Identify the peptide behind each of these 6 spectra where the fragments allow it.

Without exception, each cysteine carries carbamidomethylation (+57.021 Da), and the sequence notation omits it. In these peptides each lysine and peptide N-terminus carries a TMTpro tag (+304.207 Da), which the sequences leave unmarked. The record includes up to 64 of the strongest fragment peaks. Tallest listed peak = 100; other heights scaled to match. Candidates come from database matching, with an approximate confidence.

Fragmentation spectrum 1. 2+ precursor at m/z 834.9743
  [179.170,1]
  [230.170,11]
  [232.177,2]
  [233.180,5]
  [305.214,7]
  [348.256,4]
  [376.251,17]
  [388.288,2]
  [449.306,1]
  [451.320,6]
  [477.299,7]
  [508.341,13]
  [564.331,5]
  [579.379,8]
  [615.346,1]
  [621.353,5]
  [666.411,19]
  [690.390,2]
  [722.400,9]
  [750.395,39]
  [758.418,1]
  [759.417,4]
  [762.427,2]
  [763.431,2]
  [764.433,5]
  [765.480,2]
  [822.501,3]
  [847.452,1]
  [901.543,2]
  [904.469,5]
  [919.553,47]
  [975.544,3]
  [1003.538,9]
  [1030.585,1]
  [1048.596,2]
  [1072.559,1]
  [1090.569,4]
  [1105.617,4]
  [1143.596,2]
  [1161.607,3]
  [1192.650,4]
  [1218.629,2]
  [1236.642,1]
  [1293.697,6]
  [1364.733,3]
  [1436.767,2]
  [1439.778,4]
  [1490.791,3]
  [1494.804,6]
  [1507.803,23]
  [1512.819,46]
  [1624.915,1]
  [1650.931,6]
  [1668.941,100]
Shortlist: unknown

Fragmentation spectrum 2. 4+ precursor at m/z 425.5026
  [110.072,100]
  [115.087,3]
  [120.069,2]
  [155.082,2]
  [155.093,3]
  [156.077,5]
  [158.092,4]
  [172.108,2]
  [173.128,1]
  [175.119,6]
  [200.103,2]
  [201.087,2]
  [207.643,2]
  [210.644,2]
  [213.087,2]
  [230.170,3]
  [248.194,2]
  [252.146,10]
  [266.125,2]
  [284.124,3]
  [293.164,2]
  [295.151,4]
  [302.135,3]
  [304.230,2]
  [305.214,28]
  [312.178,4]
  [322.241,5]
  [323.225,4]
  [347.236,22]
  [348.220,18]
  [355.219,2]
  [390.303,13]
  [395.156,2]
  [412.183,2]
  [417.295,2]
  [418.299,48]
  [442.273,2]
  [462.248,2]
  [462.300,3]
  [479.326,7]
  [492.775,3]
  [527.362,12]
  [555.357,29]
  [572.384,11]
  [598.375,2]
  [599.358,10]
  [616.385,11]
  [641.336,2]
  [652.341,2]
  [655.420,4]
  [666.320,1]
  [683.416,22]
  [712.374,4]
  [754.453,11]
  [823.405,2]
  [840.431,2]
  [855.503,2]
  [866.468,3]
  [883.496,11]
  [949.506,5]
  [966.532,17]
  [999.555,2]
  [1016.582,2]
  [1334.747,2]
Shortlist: not identified

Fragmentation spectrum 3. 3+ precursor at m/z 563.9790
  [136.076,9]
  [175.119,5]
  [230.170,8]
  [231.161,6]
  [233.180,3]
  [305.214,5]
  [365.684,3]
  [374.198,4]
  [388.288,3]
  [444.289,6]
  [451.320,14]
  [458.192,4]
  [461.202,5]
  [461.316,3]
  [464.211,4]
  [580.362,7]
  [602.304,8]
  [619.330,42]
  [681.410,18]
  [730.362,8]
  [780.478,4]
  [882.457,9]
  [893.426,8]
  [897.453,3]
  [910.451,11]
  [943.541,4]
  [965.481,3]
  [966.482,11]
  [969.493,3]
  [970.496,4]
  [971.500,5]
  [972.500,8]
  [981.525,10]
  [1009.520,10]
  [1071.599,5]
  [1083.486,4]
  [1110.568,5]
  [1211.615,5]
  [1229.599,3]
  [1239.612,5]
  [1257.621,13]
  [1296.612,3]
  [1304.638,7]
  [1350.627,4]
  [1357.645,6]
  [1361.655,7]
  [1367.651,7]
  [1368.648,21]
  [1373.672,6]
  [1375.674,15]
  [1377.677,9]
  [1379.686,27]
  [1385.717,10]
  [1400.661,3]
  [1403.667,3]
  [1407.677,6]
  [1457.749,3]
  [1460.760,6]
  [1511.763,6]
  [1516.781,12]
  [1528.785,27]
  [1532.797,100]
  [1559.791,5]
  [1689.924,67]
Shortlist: no peptide assigned

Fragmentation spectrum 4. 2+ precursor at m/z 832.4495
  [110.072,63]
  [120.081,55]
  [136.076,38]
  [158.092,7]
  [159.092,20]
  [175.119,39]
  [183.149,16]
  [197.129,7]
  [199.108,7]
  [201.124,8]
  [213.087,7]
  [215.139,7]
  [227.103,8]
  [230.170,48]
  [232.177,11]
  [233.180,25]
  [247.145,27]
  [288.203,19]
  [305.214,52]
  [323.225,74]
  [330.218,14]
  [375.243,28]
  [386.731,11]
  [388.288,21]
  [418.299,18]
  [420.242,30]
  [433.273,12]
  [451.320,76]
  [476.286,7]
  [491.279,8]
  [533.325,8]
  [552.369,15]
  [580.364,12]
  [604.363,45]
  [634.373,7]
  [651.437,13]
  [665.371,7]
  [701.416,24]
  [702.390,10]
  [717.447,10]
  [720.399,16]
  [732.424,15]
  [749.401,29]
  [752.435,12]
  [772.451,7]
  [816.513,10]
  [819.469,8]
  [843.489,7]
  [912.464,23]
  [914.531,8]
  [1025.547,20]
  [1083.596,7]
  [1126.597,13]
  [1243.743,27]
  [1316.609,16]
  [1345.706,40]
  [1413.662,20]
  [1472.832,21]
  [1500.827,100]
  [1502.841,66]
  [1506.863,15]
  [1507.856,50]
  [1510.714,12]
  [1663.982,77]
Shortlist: no peptide assigned

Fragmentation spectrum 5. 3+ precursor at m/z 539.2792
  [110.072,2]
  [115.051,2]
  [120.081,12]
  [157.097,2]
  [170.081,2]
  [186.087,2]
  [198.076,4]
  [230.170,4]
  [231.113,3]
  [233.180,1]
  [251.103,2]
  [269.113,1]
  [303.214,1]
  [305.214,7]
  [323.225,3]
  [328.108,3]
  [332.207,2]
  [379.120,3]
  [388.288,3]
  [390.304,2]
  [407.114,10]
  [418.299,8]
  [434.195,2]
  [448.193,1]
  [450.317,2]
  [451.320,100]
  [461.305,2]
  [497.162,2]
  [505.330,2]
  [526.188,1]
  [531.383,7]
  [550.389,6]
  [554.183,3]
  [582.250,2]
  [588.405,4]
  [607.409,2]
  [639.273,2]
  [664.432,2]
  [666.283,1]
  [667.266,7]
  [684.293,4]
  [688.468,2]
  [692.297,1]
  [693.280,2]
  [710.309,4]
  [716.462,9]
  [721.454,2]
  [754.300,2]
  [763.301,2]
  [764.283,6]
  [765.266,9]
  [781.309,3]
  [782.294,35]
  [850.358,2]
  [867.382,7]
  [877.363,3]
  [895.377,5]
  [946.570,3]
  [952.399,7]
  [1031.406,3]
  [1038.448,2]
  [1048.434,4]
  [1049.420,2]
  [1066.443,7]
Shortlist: unknown

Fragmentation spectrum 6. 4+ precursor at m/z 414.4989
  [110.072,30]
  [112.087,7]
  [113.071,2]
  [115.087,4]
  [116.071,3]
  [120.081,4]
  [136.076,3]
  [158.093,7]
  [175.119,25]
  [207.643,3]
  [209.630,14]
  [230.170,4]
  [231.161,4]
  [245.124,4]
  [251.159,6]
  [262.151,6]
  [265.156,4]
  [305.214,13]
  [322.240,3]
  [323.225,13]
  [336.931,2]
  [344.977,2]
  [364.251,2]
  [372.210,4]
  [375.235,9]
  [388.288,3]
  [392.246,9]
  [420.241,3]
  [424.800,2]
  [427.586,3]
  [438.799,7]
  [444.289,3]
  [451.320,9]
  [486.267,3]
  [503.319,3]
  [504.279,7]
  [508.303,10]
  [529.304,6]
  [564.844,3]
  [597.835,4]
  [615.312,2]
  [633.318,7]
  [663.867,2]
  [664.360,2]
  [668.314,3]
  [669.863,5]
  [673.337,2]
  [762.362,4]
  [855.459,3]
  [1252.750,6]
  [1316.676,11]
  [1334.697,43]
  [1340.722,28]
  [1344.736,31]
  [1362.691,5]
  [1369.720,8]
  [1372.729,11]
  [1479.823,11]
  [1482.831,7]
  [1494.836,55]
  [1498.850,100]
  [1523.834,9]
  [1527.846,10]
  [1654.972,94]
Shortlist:
1. RKEEELSR (prob. 90%)
Modifications: only the fixed ones | Monoisotopic mass: 1653.9659 Da | Error: +0.4 ppm | Share of listed intensity explained: 29% | Cleavages seen: 7 of 7 | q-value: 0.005 | Order not fixed by the main ion series: none
Fragment matches:
y1 175.119
y2 262.151
y3 375.235
y4 504.279
y5 633.318
y6 762.362
y7^2+ 597.835
b1^2+ 231.161
b5^3+ 427.586
y1-NH3 158.093
y2-NH3 245.124
y4-H2O 486.267
y5-H2O 615.312
b2-NH3^2+ 438.799
b3-NH3^2+ 503.319
parent 1654.972
imm(R-NH3) 112.087
whole tag 305.214

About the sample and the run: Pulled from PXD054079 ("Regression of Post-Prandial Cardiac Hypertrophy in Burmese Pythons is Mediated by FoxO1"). The sample is from Python bivittatus. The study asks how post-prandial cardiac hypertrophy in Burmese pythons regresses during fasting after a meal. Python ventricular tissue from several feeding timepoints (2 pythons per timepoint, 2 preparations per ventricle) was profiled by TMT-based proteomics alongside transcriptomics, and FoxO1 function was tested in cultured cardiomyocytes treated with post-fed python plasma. Digest: trypsin. Spectra from Q Exactive HF-X. The peak lists were processed by MaxQuant, which moves fragments of known charge to their 1+ m/z.